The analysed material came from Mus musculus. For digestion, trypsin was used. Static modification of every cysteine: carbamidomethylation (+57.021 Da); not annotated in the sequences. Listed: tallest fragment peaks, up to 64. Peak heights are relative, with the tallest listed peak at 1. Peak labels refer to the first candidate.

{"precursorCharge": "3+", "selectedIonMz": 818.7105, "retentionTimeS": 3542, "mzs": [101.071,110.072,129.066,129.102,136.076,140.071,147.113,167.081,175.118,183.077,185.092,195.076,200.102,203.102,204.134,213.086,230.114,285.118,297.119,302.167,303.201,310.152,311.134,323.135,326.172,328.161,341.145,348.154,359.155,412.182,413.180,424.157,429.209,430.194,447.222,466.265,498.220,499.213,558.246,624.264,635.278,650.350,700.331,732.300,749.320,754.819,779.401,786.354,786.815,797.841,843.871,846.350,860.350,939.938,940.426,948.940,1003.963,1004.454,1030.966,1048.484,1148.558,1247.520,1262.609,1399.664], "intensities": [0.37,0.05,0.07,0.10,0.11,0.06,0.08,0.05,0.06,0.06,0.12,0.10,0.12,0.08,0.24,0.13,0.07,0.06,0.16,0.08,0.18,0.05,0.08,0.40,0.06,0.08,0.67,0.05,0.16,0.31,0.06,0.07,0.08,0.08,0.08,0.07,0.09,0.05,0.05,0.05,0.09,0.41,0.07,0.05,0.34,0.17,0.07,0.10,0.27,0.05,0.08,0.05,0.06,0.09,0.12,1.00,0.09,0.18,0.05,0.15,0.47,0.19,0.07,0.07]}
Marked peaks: 147.113 is y1, 204.134 is y2, 303.201 is y3, 466.265 is y4, 650.350 is y6, 779.401 is y7, 1148.558 is y11, 1262.609 is y12, 1399.664 is y13, 700.331 is y13²⁺, 786.354 is y15²⁺, 843.871 is y16²⁺, 948.940 is y18²⁺, 1048.484 is y20²⁺, 359.155 is b3, 430.194 is b4, 558.246 is b5, 940.426 is b9, 129.102 is y1-H2O, 939.938 is y18-H2O²⁺, 1003.963 is y19-H2O²⁺, 1004.454 is y19-NH3²⁺, 213.086 is b2-H2O, 341.145 is b3-H2O, 412.182 is b4-H2O, 203.102 is a2, 167.081 is int. PS-H2O, 185.092 is int. PS, 200.102 is int. QA, 230.114 is int. TQ, 326.172 is int. PLD, 328.161 is int. QAQ, 348.154 is int. PSY, 424.157 is int. GDHN, 429.209 is int. TQAQ, 447.222 is int. PSYV, 498.220 is int. PLDGD, 499.213 is int. PGSQE, 635.278 is int. PLDGDH, 101.071 is immonium Q, 110.072 is immonium H, 136.076 is immonium Y
Sequence: ETQAQPLDGDHNPGSQEPSYVGK
Reliability: 99%
Formula: C103H156N30O40 | Calculated mass: 2453.1095 Da | Matched intensity: 73% | Bond coverage: 15 of 22 | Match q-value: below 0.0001 | Species: Mus musculus | Neutral mass: 2453.110 Da | Residues whose order the peaks leave open: E1-Q3, P6-L7, P13-Q16, P18-S19